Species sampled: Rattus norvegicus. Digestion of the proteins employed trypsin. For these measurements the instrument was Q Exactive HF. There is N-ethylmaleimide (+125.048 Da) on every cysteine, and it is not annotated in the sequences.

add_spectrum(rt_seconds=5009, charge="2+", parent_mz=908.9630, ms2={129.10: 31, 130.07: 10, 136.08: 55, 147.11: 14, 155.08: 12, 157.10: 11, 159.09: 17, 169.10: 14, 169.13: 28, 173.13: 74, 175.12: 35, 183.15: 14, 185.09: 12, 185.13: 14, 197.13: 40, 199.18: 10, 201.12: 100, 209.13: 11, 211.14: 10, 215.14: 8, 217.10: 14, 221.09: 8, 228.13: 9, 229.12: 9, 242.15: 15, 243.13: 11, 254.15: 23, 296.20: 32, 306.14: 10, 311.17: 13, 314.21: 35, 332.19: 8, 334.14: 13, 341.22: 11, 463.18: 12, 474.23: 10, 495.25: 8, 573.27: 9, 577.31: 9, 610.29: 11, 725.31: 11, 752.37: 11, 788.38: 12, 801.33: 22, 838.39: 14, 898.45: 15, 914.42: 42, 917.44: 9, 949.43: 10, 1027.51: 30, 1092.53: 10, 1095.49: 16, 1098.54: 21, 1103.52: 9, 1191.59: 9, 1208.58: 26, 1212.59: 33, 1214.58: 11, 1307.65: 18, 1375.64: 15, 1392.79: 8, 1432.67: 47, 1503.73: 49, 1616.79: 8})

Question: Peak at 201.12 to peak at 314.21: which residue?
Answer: gap=113.09; residue=leucine or isoleucine (L/I); residue mass=113.08

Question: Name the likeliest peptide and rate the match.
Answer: SIIAGYNAILCCAVR, probability 90%

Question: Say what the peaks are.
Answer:
201.12	b2
173.13	a2
136.08	immonium Y
1503.73	y12
1432.67	y11
914.42	y6
314.21	b3
175.12	y1
1212.59	y9
296.20	b3-H2O
1027.51	y7
801.33	y5
1098.54	y8
1375.64	y10
242.15	internal-IAG
185.13	internal-IA
573.27	y4
221.09	internal-GY
1616.79	y13

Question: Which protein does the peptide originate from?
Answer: Myosin-binding protein C, cardiac-type (Mybpc3, P56741), residues 1191 to 1205.